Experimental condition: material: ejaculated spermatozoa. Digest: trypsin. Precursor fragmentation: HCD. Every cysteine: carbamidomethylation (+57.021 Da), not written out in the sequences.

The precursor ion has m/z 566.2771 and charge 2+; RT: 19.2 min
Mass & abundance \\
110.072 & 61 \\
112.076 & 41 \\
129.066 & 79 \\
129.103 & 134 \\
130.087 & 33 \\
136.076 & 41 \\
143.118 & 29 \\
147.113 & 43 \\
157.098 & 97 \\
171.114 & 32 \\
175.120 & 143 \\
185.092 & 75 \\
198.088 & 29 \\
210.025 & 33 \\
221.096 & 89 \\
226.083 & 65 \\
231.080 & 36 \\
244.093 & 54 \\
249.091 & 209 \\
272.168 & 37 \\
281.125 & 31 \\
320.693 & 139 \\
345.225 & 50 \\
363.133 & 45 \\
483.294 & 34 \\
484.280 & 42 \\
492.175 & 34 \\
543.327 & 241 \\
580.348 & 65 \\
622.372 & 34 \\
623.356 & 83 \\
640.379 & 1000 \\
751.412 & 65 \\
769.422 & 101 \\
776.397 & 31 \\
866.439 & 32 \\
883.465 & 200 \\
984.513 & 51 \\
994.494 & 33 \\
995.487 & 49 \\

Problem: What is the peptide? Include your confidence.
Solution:
1) M(ox)TNEPPTGLR - 99%

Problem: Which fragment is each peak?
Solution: y1 = 175.120 | y3 = 345.225 | y5 = 543.327 | y5++ = 272.168 | y6 = 640.379 | y6++ = 320.693 | y7 = 769.422 | y8 = 883.465 | y9 = 984.513 | b2 = 249.091 | b3 = 363.133 | b4 = 492.175 | y6-H2O = 622.372 | y6-NH3 = 623.356 | y7-H2O = 751.412 | y8-NH3 = 866.439 | b2-CH4SO = 185.092 | b2-H2O = 231.080 | a2 = 221.096 | int. GL-CO = 143.118 | int. GL = 171.114 | int. NE-H2O = 226.083 | int. NE = 244.093